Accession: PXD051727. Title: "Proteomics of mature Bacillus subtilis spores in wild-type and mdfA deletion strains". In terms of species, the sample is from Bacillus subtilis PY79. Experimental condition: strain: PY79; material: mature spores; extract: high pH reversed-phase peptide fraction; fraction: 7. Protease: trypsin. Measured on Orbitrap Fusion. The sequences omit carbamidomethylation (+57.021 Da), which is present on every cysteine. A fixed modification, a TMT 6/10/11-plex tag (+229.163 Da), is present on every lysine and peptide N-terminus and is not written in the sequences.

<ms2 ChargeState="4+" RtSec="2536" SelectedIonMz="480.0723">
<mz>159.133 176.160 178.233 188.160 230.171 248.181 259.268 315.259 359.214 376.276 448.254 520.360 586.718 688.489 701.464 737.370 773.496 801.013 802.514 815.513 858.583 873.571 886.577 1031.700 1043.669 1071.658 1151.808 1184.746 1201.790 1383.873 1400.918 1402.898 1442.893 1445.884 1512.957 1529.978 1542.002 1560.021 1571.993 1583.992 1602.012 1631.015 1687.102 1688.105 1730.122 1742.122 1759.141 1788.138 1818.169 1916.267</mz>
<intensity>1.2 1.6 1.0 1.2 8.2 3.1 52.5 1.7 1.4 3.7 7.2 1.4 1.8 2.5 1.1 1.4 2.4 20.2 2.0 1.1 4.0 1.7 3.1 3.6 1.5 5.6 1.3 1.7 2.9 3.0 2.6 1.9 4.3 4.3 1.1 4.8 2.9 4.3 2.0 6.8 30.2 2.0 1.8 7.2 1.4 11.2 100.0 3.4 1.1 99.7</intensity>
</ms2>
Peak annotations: cleaved tag 230.171, b1 359.214, y1 376.276, y8^3 520.360, b3 773.496, a4 858.583, b4 886.577, y5 1031.700, a6 1043.669, b6 1071.658, b7 1184.746, b8 1542.002
Leading candidate: EKGIANLKK (90%)
Modified residues: only the fixed ones; Formula: C76[13C]16H161N17[15N]4O21; Theoretical neutral mass: 1916.2594 Da; Precursor mass error: +0.4 ppm; Cleavages seen: 6 of 8; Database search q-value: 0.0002; Protein match: ATP-dependent 6-phosphofructokinase (pfkA, O34529); Position in protein: 83-91; Organism: Bacillus subtilis; Neutral mass: 1916.260 Da